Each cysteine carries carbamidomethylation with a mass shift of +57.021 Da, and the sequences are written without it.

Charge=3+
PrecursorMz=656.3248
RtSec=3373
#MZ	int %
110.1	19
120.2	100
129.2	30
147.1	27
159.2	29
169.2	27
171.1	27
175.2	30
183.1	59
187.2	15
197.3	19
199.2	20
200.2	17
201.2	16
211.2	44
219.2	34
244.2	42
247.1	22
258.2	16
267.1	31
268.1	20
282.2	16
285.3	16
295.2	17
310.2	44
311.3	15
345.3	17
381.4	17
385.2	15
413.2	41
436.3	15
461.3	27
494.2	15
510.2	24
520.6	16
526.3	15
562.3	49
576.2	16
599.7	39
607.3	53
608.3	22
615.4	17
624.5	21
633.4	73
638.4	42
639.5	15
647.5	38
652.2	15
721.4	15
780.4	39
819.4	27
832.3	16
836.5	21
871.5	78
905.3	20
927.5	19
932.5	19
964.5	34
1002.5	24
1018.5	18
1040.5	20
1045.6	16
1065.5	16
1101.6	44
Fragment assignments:
175.2 y1 +R
461.3 y4 +NAT
562.3 y5 +T
633.4 y6 +A
780.4 y7 +F
927.5 y8 +F
905.3 y17^2
159.2 b2 +TG
652.2 b7
1040.5 b11
615.4 y6-18
258.2 y2-18 or b6^2
110.1 imm H
120.2 imm F
Interpretation: TGGTVVHGTTEFFATNATR, 0.90
Mods: none | Backbone bonds with an ion: 8 of 18 | Source protein: Uncharacterized protein (SPN3US_0099, G5DEJ2) | Neutral mass: 1965.953 Da | Stretches of unproven order: T1-G2, G3-H7, G8-E11, N16-T18

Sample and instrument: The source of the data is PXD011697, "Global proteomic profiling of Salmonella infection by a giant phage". The sample was sourced from Salmonella phage SPN3US. Recorded for this sample: material: cells; medium: M9CA medium with glucose. Peptides were produced with trypsin as the protease. Note that the instrument was Orbitrap Fusion Lumos. Fragments were measured at unit resolution, so match them within 0.5 m/z.